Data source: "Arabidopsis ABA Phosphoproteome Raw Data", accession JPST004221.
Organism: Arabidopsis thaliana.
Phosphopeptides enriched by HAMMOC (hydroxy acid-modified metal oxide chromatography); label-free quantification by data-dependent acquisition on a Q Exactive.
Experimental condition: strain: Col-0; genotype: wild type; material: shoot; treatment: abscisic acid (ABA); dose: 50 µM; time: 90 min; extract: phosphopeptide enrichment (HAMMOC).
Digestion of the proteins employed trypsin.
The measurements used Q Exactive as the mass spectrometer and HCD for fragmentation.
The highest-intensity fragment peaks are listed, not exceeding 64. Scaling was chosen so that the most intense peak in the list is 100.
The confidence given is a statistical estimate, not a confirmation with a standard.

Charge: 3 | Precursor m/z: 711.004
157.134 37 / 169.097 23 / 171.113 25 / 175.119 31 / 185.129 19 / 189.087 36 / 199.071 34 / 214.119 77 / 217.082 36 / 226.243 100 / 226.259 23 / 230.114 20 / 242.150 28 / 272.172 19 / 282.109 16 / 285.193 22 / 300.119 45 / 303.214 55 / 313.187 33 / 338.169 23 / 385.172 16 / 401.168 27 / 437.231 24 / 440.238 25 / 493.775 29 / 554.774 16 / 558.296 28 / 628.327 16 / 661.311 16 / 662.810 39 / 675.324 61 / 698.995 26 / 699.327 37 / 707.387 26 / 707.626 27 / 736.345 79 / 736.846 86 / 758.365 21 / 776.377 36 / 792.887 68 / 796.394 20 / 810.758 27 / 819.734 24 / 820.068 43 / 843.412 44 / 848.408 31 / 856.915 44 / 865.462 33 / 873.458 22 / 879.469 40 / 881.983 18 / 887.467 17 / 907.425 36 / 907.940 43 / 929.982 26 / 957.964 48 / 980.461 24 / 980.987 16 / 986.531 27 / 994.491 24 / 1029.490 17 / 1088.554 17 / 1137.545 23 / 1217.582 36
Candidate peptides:
* DTTTQLFSENN(+0.98)GFGSIDKR (98%)
Chemical formula: C90H139N25O35 | Monoisotopic mass: 2129.9865 Da | Bond coverage: 10 of 18 | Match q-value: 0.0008 | Measured neutral mass: 2129.990 Da | Residues whose order the peaks leave open: D1-T2, S8-E9, G12-D17
Ions assigned: 736.846 y13 2+ isotope, 736.345 y13 2+, 792.887 y14 2+, 303.214 y2, 957.964 y17 2+, 300.119 b3-H2O, 856.915 y15 2+, 879.469 y8, 662.810 y12 2+, 217.082 b2, 189.087 a2, 199.071 b2-H2O, 848.408 y15-NH3 2+, 175.119 y1, 401.168 b4-H2O, 440.238 y8 2+, 994.491 y9, 554.774 y10 2+